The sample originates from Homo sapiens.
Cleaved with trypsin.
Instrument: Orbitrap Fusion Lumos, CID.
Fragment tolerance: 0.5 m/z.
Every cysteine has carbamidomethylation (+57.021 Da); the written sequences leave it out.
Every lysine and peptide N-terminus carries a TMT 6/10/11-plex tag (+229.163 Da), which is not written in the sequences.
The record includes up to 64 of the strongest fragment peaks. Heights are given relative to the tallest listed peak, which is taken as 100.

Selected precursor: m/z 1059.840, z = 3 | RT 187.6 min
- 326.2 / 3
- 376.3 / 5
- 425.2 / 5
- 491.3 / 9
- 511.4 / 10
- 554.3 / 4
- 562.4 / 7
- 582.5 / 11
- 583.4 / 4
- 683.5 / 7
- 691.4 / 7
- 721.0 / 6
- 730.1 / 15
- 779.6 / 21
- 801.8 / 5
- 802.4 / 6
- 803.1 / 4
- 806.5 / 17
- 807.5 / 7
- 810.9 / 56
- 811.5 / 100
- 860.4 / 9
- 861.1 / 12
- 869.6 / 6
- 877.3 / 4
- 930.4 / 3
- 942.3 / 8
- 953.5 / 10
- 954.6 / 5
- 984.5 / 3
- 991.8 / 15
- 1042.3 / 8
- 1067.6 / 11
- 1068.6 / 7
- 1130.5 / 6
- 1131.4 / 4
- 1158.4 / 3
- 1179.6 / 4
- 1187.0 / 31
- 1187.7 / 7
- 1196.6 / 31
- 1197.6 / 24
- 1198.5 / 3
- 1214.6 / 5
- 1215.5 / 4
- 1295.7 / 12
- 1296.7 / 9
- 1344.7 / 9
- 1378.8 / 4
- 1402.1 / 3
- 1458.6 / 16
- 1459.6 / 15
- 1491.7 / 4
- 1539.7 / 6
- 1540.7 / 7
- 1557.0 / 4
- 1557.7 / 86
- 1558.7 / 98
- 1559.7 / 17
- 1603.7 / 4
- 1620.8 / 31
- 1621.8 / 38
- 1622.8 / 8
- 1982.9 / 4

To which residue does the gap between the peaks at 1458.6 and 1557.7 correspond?
The gap amounts to 99.1; the matching residue is valine (V) at residue mass 99.1.

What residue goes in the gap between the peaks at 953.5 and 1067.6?
Here the gap is 114.1, a match for asparagine (N) with its residue mass of 114.0.

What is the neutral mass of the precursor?
Neutral mass = 3 × (m/z − 1.00728) = 3176.498 Da.

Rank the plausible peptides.
APLATGEDDDDEVPDLVENFDEAS[Formyl]K (confidence 90%)

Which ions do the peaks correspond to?
m/z 376.3: y1
m/z 491.3: y2
m/z 562.4: y3
m/z 691.4: y4
m/z 806.5: y5
m/z 953.5: y6
m/z 1067.6: y7
m/z 1196.6: y8
m/z 1295.7: y9
m/z 1620.8: y12
m/z 810.9: y12(2+)
m/z 860.4: y13(2+)
m/z 511.4: b3
m/z 582.5: b4
m/z 683.5: b5
m/z 869.6: b7
m/z 984.5: b8
m/z 1214.6: b10
m/z 1458.6: b12
m/z 730.1: b12(2+)
m/z 1557.7: b13
m/z 779.6: b13(2+)
m/z 942.3: b16(2+)
m/z 991.8: b17(2+)
m/z 1187.0: b20(2+)
m/z 1179.6: y8-NH3
m/z 1603.7: y12-NH3
m/z 721.0: b12-H2O(2+)
m/z 1539.7: b13-H2O
m/z 583.4: b4 iso1
m/z 807.5: y5 iso1
m/z 954.6: y6 iso1
m/z 1068.6: y7 iso1
m/z 1197.6: y8 iso1
m/z 1215.5: b10 iso1
m/z 1296.7: y9 iso1
m/z 1459.6: b12 iso1
m/z 1558.7: b13 iso1
m/z 1621.8: y12 iso1

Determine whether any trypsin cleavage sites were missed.
There are none.

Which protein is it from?
Transcription factor BTF3 (BTF3, P20290), residues 178 to 202.

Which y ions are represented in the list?
y1, y2, y3, y4, y5, y6, y7, y8, y9, y12 and y13.

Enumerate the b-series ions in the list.
b3, b4, b5, b7, b8, b10, b12, b13, b16, b17 and b20.